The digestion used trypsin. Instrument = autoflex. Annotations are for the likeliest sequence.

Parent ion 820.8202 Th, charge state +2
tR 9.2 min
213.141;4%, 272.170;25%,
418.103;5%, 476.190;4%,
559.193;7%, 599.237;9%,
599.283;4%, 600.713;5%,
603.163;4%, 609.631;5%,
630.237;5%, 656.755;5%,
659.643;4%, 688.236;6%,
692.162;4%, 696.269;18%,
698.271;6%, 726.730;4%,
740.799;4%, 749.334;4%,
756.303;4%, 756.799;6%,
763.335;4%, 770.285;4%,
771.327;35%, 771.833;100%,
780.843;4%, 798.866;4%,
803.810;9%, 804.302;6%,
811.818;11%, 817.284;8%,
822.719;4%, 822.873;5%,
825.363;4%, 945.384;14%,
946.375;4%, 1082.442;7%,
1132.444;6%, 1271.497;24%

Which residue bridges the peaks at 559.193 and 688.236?
The gap amounts to 129.043; the matching residue is glutamate (E) at residue mass 129.043.

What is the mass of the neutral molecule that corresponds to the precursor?
Result 1639.626 Da; calc: (m/z − 1.00728) × 2.

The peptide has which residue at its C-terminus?
Residue: arginine (R).

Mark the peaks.
  272.170 y2 +PR
  696.269 y6
  1082.442 y9 +EEK
  599.237 y10^2 +D
  656.755 y11^2 +D
  756.799 y13^2 +AE
  559.193 b6
  688.236 b7 +E
  817.284 b8 +E
  945.384 b9 +K
  1271.497 b13-H3PO4
  771.833 parent-H3PO4^2
  811.818 parent-H2O^2

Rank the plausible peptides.
AGAEDDEEKGEGT(ph)PR
Confidence: 99%

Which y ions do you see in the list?
y2, y6, y9, y10, y11 and y13.